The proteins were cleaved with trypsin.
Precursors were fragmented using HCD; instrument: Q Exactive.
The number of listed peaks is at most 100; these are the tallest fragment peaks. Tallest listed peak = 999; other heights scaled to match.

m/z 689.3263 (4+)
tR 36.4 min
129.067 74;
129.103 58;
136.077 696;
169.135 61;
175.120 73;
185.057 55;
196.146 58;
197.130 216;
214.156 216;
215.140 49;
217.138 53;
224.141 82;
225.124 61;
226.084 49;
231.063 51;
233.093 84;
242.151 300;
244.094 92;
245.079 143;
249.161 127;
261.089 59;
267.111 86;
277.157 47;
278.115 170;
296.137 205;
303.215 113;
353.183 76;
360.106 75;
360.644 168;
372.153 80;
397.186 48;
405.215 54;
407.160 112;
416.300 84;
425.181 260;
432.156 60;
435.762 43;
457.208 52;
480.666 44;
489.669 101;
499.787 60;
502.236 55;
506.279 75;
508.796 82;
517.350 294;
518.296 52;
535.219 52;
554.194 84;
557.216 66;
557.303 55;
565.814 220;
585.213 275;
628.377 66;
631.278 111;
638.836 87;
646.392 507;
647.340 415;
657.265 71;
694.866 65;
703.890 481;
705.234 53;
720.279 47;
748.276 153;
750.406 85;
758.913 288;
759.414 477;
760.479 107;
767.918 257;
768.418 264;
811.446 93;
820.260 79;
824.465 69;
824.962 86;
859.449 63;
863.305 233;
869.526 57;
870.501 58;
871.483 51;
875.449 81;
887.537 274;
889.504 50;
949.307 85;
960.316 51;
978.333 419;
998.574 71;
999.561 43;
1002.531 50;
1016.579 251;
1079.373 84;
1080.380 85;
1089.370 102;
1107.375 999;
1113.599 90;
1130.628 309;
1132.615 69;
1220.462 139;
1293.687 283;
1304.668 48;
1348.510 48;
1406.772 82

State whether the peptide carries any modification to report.
Yes. Modification(s): carbamidomethylation on C5.

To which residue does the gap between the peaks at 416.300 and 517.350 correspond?
Spacing 101.050 -> threonine (T), residue mass 101.048.

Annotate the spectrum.
129.103,y1-H2O
136.077,imm Y
197.130,internal TL-H2O
214.156,internal IQ-CO
215.140,internal TL
226.084,internal NE-H2O
231.063,internal DD
242.151,internal IQ
244.094,internal NE
245.079,internal DE
249.161,internal LY-CO
267.111,internal HE
277.157,internal LY
278.115,internal YN
296.137,b3
303.215,y2
360.106,internal DDE
372.153,internal NEQ
397.186,a4
405.215,internal QLY
407.160,internal YNE
416.300,y3
425.181,b4
432.156,b7^2+
435.762,y7-NH3^2+
480.666,b8-H2O^2+
489.669,b8^2+
499.787,y8-H2O^2+
508.796,y8^2+
517.350,y4
518.296,internal IQLY
535.219,internal YNEQ
554.194,b9^2+
557.216,a5
557.303,y9-NH3^2+
565.814,y9^2+
585.213,b5
628.377,y5-H2O
638.836,y10-NH3^2+
646.392,y5
703.890,y11^2+
720.279,a6
748.276,b6
758.913,y12-H2O^2+
759.414,y12-H2O^2+ M+1
767.918,y12^2+
768.418,y12^2+ M+1
824.465,y13^2+
824.962,y13^2+ M+1
863.305,b7
869.526,y7-H2O
870.501,y7-NH3
887.537,y7
960.316,b8-H2O
978.333,b8
998.574,y8-H2O
999.561,y8-NH3
1016.579,y8
1079.373,a9
1080.380,a9 M+1
1089.370,b9-H2O
1107.375,b9
1113.599,y9-NH3
1130.628,y9
1220.462,b10
1293.687,y10
1348.510,b11
1406.772,y11

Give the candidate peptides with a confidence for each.
SAHEC[+57.0215]YDDEIQLYNEQIETLRK - 99%

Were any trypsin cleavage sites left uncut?
n = 1; after R21.

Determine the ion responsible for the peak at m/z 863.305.
m/z 863.305, ion b7, the first 7 residues (SAHECYD), charge 1+.

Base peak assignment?
Peak at m/z 1107.375, assigned b9: the first 9 residues (SAHECYDDE), charge 1+.

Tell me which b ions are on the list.
b3, b4, b5, b6, b7, b8, b9, b10 and b11.